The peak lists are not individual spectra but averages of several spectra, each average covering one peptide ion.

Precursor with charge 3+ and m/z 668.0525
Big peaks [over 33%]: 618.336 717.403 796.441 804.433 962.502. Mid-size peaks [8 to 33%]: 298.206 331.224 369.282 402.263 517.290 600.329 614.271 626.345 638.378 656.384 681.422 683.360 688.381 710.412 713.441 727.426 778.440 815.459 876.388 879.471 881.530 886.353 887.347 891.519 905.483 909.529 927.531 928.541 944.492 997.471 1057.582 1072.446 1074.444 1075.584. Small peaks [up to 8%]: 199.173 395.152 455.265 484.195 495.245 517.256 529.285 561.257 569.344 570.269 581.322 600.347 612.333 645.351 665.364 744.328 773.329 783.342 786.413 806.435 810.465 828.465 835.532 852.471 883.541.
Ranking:
#1 LLAVGTTASLIGTSVTN(deam)AALK (firm, 99%)
PTMs: deamidation on N17 | Elemental formula: C88H156N22O30 | Monoisotopic mass: 2001.1358 Da | Intensity explained: 62% | Bonds covered: 12 of 20
What each peak is:
199.173 → a_2
298.206 → b_3
331.224 → y_3
402.263 → y_4
517.290 → y_5
529.285 → y_11-H2O²⁺
600.329 → y_6-H2O
618.336 → y_6
638.378 → b_7-H2O
656.384 → b_7
665.364 → y_14-NH3²⁺
717.403 → y_7
727.426 → b_8
786.413 → y_8-H2O
796.441 → b_9-H2O
804.433 → y_8
879.471 → y_19-H2O²⁺
905.483 → y_9
909.529 → b_10-H2O
927.531 → b_10
928.541 → b_10 iso1
944.492 → y_10-H2O
962.502 → y_10
1057.582 → y_11-H2O
1075.584 → y_11

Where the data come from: Material from Zea mays was analysed. Acquired with CID fragmentation.